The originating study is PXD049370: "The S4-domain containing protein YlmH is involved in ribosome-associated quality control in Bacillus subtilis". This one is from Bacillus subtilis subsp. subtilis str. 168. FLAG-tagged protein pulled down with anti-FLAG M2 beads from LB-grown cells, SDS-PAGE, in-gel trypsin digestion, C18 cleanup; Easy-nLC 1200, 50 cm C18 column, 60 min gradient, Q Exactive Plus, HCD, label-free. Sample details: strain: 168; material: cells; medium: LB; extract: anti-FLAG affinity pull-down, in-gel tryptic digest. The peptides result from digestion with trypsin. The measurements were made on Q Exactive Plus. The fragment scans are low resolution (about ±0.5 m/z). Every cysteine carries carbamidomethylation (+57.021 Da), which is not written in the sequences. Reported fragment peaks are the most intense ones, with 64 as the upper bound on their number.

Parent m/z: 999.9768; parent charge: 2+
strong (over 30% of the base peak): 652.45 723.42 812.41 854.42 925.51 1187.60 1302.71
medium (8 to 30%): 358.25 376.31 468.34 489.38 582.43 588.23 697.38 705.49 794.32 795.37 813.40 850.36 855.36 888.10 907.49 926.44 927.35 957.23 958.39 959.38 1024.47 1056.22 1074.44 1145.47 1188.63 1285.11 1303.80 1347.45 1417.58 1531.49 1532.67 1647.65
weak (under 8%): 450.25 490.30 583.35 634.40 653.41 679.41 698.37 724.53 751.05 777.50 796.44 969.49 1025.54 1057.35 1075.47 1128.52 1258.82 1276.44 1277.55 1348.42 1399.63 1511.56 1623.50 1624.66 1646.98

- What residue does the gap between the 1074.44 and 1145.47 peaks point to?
  It works out to 71.03, which fits alanine (A) (residue mass 71.04).

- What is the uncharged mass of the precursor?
  Neutral mass: 1997.939 Da; formula: (m/z − 1.00728) × 2.

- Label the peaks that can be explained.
  358.25 y4-H2O; 376.31 y4; 450.25 b4-H2O; 468.34 b4; 489.38 y5; 490.30 y5+i; 582.43 b5; 634.40 y6-H2O; 652.45 y6; 653.41 y6+i; 679.41 b6-H2O; 697.38 b6; 698.37 b6+i; 705.49 y7-H2O; 723.42 y7; 724.53 y7+i; 794.32 b7-H2O; 795.37 b7-NH3; 796.44 b7-NH3+i; 812.41 b7; 813.40 b7+i; 854.42 y8; 855.36 y8+i; 888.10 y16^2; 907.49 y9-H2O; 925.51 y9; 926.44 y9+i; 957.23 b8-H2O; 1024.47 y10; 1025.54 y10+i; 1074.44 b9; 1075.47 b9+i; 1128.52 b10-NH3; 1145.47 b10; 1187.60 y11; 1188.63 y11+i; 1276.44 b11; 1277.55 b11+i; 1302.71 y12; 1303.80 y12+i; 1347.45 b12; 1348.42 b12+i; 1399.63 y13-H2O; 1417.58 y13; 1531.49 y14; 1532.67 y14+i; 1646.98 y15

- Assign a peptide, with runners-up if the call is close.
  1. (-17.03)-QIKDNDDYVAMAYIGTAK, probability 0.99

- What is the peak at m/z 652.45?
  For m/z 652.45, the assignment is y6: the last 6 residues (YIGTAK), charge 1+.